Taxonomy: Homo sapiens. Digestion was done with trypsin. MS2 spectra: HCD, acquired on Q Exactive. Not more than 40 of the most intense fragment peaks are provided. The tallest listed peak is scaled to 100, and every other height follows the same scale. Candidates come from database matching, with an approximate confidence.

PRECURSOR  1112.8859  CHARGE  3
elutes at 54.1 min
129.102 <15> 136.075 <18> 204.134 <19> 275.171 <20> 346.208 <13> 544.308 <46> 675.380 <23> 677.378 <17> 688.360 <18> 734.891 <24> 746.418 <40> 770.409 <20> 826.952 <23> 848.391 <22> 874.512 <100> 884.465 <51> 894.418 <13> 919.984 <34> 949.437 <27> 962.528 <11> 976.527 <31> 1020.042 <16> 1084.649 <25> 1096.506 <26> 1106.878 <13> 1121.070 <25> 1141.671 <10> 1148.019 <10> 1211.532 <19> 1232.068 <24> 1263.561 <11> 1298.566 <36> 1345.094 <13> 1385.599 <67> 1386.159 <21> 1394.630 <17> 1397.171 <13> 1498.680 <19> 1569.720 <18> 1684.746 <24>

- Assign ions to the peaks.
  y(2) at 204.134 | y(3) at 275.171 | y(4) at 346.208 | y(6) at 544.308 | y(8) at 688.360 | y(9) at 848.391 | y(10) at 949.437 | y(11) at 1096.506 | y(12) at 1211.532 | y(13) at 1298.566 | y(14) at 1385.599 | y(15) at 1498.680 | y(16) at 1569.720 | y(17) at 1684.746 | y(25) 2+ at 1232.068 | b(5) at 675.380 | b(6) at 746.418 | b(7) at 874.512 | b(9) at 1084.649 | b(10) at 1141.671 | b(12) 2+ at 677.378 | b(13) 2+ at 734.891 | b(14) 2+ at 770.409 | b(15) 2+ at 826.952 | b(16) 2+ at 884.465 | b(17) 2+ at 919.984 | b(18) 2+ at 976.527 | b(19) 2+ at 1020.042 | b(21) 2+ at 1121.070 | b(26) 2+ at 1397.171 | y(1)-H2O at 129.102 | parent-H2O 3+ at 1106.878 | immonium Y at 136.075

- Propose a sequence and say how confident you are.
  1. YRELLAKPIGPDDAIDALSSDFTC(cam)GSPTAAGK | 99%